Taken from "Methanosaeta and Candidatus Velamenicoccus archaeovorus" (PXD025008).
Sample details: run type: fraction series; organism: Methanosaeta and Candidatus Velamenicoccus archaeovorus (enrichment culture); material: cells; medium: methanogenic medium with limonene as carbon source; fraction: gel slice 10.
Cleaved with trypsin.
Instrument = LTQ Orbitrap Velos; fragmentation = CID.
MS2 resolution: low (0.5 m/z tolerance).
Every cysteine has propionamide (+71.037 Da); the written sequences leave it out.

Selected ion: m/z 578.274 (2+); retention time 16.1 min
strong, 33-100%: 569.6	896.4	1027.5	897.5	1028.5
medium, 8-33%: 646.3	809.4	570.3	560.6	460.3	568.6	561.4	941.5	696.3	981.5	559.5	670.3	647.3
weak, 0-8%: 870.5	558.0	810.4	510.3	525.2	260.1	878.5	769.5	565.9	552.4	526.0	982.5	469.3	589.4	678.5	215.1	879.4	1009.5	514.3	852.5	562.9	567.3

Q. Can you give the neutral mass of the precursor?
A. 1154.533 Da, i.e. (m/z − 1.00728) × 2.

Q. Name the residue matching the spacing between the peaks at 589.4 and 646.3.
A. The separation is 56.9, consistent with glycine (G) at residue mass 57.0.

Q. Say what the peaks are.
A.
- 460.3: y4
- 589.4: y5
- 646.3: y6
- 809.4: y7
- 896.4: y8
- 1027.5: y9
- 514.3: y9++
- 260.1: b2
- 510.3: b4
- 567.3: b5
- 696.3: b6
- 852.5: b8
- 981.5: b9
- 878.5: y8-H2O
- 1009.5: y9-H2O
- 678.5: b6-H2O
- 569.6: p-H2O++
- 647.3: y6 13C
- 810.4: y7 13C
- 897.5: y8 13C
- 982.5: b9 13C
- 1028.5: y9 13C

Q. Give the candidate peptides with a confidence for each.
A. KMSYGEGVER
Probability correct: 0.99

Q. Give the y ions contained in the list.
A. y4, y5, y6, y7, y8 and y9.